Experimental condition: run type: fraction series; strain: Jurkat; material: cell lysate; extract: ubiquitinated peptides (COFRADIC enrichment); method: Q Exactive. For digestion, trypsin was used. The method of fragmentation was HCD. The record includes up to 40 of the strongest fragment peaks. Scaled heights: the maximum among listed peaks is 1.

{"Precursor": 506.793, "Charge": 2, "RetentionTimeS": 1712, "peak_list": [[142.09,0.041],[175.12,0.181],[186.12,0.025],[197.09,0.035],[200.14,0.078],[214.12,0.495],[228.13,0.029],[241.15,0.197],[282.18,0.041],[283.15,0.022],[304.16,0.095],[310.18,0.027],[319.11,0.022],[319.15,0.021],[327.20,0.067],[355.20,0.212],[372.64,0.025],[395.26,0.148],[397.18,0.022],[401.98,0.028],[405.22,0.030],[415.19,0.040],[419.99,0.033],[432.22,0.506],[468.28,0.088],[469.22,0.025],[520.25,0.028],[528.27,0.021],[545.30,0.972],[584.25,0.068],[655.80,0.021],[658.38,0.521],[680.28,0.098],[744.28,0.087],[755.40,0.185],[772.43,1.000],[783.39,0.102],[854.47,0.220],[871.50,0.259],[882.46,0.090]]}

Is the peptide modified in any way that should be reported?
Yes, the peptide carries acetylation on the N-terminus.

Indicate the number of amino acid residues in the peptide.
Length: 8 residues.

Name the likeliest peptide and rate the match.
- (ac)-VVNLLQER, very strong, 99%

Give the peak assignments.
142.09 (b1); 175.12 (y1); 186.12 (internal VN-CO); 200.14 (internal NL-CO); 214.12 (internal VN); 228.13 (internal NL); 241.15 (b2); 304.16 (y2); 327.20 (a3); 355.20 (b3); 415.19 (y3-NH3); 432.22 (y3); 468.28 (b4); 528.27 (y4-NH3); 545.30 (y4); 658.38 (y5); 755.40 (y6-NH3); 772.43 (y6); 854.47 (y7-NH3); 871.50 (y7)

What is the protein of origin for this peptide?
Protein transport protein Sec24A (SEC24A, O95486), residues 350 to 357.

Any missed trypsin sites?
None were missed.

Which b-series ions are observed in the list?
b1, b2, b3 and b4.

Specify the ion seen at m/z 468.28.
Assignment for m/z 468.28: b4, i.e. the first 4 residues (VVNL), charge 1+.